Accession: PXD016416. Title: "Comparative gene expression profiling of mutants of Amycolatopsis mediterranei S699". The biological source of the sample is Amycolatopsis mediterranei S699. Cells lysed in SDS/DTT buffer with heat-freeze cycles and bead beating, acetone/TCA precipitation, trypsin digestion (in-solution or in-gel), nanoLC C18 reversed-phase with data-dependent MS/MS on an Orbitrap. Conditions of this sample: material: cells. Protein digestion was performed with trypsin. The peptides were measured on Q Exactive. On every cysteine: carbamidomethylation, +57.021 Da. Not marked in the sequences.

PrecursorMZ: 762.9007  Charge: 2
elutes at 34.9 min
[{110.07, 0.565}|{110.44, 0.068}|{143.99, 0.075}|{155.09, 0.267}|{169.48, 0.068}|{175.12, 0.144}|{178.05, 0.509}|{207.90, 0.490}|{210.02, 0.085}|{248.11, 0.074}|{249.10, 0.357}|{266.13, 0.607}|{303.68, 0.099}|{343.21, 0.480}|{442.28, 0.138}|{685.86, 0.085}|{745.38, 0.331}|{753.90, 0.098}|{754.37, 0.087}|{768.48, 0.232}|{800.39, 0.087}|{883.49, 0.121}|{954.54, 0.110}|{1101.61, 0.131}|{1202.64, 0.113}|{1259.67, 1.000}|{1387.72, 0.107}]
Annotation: 110.07 = H immonium; 175.12 = y1; 248.11 = b2-H2O; 249.10 = b2-NH3; 266.13 = b2; 343.21 = y3; 442.28 = y4; 685.86 = y13-NH3²⁺; 753.90 = precursor-H2O²⁺; 754.37 = precursor-NH3²⁺; 768.48 = y7; 883.49 = y8; 954.54 = y9; 1101.61 = y10; 1202.64 = y11; 1259.67 = y12; 1387.72 = y13
Call: HQGTFADQVVVPAR
Conf.: 0.99
Not ruled out: none close
Mass error: +1.6 ppm | Explained intensity: 68% | Cleavages seen: 10 of 13 | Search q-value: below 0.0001 | Protein's organism: Amycolatopsis mediterranei